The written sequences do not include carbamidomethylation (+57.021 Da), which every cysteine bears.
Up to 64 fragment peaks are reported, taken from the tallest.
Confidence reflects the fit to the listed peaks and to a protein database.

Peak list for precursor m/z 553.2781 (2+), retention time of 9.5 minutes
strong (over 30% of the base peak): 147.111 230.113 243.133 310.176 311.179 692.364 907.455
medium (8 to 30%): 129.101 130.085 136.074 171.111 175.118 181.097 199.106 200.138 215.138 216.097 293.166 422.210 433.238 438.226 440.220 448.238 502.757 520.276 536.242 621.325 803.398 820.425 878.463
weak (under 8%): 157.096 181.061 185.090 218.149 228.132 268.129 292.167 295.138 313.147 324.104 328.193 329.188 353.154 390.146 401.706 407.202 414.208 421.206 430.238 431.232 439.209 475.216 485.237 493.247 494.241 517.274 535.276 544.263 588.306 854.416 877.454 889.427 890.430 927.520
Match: TPSQATSSQAK
Confidence: high, 99%
Other candidates: n/a
Modified residues: none
Molecular formula: C44H76N14O19
Calculated monoisotopic mass: 1104.5411 Da
Precursor mass error: +0.5 ppm
Bond coverage: 9 of 10
Observed mass: 1104.542 Da
Peaks accounted for: 130.085 y1-17 | 147.111 y1 | 171.111 a2 | 181.097 b2-18 | 199.106 b2 | 218.149 y2 | 268.129 b3-18 | 329.188 y3-17 | 401.706 y8-18^2 | 414.208 b4 | 433.238 y4 | 485.237 b5 | 494.241 y10-17^2 | 502.757 y10^2 | 520.276 y5 | 544.263 precursor-18^2 | 621.325 y6 | 692.364 y7 | 803.398 y8-17 | 820.425 y8 | 889.427 y9-18 | 890.430 y9-17 | 907.455 y9

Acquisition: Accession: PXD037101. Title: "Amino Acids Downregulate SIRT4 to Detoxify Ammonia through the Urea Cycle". Sample from Mus musculus. Conditions of this sample: material: liver; extract: carbamyl-lysine peptide immunoenrichment. The digesting enzyme was trypsin. Spectra from Orbitrap Fusion Lumos, fragmentation method HCD.